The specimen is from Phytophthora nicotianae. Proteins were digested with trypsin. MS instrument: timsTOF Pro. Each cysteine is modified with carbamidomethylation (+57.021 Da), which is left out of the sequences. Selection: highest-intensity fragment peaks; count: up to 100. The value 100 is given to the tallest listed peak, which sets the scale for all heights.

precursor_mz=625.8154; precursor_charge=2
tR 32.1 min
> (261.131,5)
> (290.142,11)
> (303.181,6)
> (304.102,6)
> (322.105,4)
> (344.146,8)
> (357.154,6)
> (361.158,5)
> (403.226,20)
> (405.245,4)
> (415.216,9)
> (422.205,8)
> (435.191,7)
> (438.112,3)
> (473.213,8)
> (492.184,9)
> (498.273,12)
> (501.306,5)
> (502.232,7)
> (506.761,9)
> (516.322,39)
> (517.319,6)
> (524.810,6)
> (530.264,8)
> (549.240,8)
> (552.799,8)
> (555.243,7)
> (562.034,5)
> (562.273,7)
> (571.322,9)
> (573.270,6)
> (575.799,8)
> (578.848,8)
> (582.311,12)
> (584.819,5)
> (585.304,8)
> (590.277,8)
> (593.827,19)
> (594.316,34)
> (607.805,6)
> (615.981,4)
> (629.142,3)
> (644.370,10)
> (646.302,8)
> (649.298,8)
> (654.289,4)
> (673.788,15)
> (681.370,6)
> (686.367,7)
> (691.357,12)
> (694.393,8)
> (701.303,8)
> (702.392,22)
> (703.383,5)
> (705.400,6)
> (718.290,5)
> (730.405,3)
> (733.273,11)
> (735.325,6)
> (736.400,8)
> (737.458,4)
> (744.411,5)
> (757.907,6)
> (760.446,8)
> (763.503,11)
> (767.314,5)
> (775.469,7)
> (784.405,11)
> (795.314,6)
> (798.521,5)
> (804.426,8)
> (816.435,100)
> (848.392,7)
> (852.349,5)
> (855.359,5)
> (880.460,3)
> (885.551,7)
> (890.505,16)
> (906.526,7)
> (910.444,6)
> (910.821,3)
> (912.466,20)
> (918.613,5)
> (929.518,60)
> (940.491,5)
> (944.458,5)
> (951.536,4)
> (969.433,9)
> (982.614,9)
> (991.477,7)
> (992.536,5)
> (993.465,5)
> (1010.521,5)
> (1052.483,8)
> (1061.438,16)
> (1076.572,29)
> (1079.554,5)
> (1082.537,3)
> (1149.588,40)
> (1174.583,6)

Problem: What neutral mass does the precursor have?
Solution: Take the m/z, subtract 1.00728, multiply what remains by 2, and you get 1249.616 Da.

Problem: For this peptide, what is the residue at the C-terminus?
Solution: R, that is, arginine.

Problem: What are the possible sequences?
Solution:
  SSM[+15.9949]LNWLLDR - secure

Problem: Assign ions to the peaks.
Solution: y2 = 290.14, b3-H2O = 304.10, b3 = 322.11, y3 = 403.23, b4 = 435.19, y4 = 516.32, y8-NH3++ = 530.26, b5 = 549.24, y5 = 702.39, b6-NH3 = 718.29, b6 = 735.33, y6 = 816.44, b7 = 848.39, y7 = 929.52, b8-NH3 = 944.46, y8 = 1076.57

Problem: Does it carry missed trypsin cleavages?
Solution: No.

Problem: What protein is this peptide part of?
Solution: Interferon-induced guanylate-binding protein 1 (AM587_10006263, A0A0W8D1T1), residues 52 to 61; number of other genes with the same peptide: 3.

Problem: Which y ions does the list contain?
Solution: y2, y3, y4, y5, y6, y7 and y8.